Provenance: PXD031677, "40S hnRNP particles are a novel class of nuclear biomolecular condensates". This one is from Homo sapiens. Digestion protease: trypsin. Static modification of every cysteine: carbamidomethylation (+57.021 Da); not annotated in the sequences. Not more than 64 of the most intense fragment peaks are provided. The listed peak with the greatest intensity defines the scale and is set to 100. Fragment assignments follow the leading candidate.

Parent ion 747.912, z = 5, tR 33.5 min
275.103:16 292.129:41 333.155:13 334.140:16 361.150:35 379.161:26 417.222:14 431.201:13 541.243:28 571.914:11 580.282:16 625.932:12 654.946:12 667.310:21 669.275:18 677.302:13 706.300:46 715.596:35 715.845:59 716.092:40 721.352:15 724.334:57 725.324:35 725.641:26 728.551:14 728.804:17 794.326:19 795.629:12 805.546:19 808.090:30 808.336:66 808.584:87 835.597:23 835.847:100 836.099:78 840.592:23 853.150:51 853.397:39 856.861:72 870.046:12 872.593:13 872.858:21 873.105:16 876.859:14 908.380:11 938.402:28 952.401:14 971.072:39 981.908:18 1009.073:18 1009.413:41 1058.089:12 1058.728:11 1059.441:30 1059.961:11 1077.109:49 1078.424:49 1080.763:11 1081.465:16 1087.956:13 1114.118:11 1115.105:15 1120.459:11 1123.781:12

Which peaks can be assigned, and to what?
| m/z | ion |
|---|---|
| 417.222 | y4+ |
| 580.282 | y5+ +Y |
| 667.310 | y6+ +S |
| 724.334 | y7+ +G |
| 431.201 | y8++ +H |
| 1081.465 | y10+ +YG |
| 541.243 | y10++ |
| 856.861 | y16++ |
| 938.402 | y17++ +Y |
| 625.932 | y17+++ |
| 981.908 | y18++ +S |
| 654.946 | y18+++ |
| 706.300 | y20+++ +PG |
| 870.046 | y24+++ |
| 908.380 | y25+++ +D |
| 971.072 | y27+++ +GM |
| 1009.073 | y28+++ +N |
| 1058.089 | y29+++ +F |
| 1077.109 | y30+++ +G |
| 379.161 | b3+ +NTY |
| 725.324 | y13-H2O++ |
| 361.150 | b3-H2O+ |
| 808.336 | b7-NH3+ |
| 333.155 | QGF internal |
| 1009.413 | y28+++ M+1 |

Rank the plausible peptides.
{"NTYQGFNGMDRDYGPGSYGGMDRDYGHGSYGGQR": "99%"}